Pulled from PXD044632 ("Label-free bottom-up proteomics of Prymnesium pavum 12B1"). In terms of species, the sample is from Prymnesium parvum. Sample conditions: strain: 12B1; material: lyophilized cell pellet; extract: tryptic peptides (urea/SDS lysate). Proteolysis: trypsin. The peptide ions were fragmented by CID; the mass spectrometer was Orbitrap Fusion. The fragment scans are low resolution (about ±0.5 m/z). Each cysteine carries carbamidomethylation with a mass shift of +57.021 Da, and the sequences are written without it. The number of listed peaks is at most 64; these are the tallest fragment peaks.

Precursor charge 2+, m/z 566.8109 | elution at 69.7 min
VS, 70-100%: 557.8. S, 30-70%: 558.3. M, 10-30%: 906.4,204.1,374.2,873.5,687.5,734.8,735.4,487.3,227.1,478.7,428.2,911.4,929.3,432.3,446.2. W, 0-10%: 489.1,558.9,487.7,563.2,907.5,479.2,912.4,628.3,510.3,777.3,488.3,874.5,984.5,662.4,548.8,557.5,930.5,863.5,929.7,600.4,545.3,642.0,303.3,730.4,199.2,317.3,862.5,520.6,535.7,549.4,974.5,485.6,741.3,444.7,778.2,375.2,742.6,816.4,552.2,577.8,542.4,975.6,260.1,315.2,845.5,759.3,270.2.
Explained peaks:
| m/z | ion |
|---|---|
| 204.1 | y2 |
| 260.1 | b3 |
| 317.3 | y3 |
| 374.2 | y4 |
| 375.2 | y4 isotope |
| 428.2 | b5-H2O or y9-H2O++ |
| 446.2 | b5 |
| 487.3 | y5 |
| 487.7 | y10++ |
| 557.8 | precursor-H2O++ |
| 600.4 | y6 |
| 628.3 | b7-H2O |
| 687.5 | y7 |
| 741.3 | b8-H2O |
| 759.3 | b8 |
| 873.5 | y9 |
| 874.5 | y9 isotope |
| 911.4 | b10-H2O |
| 912.4 | b10-H2O isotope |
| 974.5 | y10 |
Ranked matches:
1) TGTGESILGLGK, 99%
PTMs: none; Precursor mass error: -5.6 ppm; Intensity explained: 45%; Cleavages seen: 8 of 11; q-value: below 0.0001; Taxon: Prymnesium parvum; Measured neutral mass: 1131.607 Da